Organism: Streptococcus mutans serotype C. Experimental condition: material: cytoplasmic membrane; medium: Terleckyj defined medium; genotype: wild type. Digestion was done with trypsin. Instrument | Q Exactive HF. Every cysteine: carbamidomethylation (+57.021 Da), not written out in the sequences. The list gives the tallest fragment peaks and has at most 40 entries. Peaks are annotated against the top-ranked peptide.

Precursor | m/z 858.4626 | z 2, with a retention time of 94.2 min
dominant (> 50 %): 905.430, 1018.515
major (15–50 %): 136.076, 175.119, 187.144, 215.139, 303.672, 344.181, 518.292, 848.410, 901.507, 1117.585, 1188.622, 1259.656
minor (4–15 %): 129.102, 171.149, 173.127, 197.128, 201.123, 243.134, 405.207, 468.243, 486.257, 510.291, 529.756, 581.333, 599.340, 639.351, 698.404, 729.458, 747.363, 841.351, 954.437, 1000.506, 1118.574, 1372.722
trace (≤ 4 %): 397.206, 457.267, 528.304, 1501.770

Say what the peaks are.
- y1, 175.12
- a2, 187.14
- b2-H2O, 197.13
- b2, 215.14
- int. LE, 243.13
- b3, 344.18
- y3, 405.21
- b4, 457.27
- b5-H2O, 510.29
- y4, 518.29
- b5, 528.30
- b6-H2O, 581.33
- b6, 599.34
- b7, 698.40
- y6, 747.36
- y7, 848.41
- y8, 905.43
- y9-H2O, 1000.51
- y9, 1018.52
- y10, 1117.59
- y11, 1188.62
- y12, 1259.66
- y14, 1501.77

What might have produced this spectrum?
{"TLEIAAVLGTNDITER": 0.99}

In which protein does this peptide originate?
Phosphoenolpyruvate-protein phosphotransferase (ptsI, P45595), residues 198 to 213.

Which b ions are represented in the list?
b2, b3, b4, b5, b6 and b7.

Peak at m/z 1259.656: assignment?
The m/z 1259.656 peak is y12, meaning the last 12 residues (AAVLGTNDITER), charge 1+.

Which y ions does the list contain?
y1, y3, y4, y6, y7, y8, y9, y10, y11, y12 and y14.